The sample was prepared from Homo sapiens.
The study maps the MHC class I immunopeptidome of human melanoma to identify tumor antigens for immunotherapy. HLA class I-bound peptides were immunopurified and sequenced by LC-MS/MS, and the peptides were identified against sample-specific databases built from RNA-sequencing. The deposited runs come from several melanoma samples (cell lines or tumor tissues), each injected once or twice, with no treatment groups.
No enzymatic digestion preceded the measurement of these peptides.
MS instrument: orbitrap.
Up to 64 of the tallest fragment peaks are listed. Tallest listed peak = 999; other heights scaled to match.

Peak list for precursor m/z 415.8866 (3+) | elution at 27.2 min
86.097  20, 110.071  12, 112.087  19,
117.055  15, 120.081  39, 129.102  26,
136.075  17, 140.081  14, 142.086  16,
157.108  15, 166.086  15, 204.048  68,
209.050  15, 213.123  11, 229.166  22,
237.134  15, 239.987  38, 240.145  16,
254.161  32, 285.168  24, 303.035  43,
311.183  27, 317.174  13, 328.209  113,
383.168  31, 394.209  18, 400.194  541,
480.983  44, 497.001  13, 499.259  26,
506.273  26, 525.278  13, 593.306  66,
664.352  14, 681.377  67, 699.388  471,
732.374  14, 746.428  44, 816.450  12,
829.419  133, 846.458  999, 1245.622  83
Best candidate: RQDPRSPSRF
Match confidence: very high
Could also be: none in contention
PTMs: none | Molecular formula: C52H84N20O16 | Precursor error: +0.4 ppm | Bonds covered: 5 of 9 | Protein match: Protein mono-ADP-ribosyltransferase PARP14 (PARP14, Q460N5) | Position in protein: 45-54 | Observed mass: 1244.638 Da | Residues the ladder does not order: R1-Q2, P4-R5, P7-R9
Labelled peaks:
112.087,Imm-R-NH3
120.081,Imm-F
166.086,y1
254.161,internal PR
285.168,b2
383.168,b3-NH3
400.194,b3
506.273,y4
525.278,internal PRSPS
593.306,y5
681.377,internal PRSPSR
732.374,y6-NH3
846.458,y7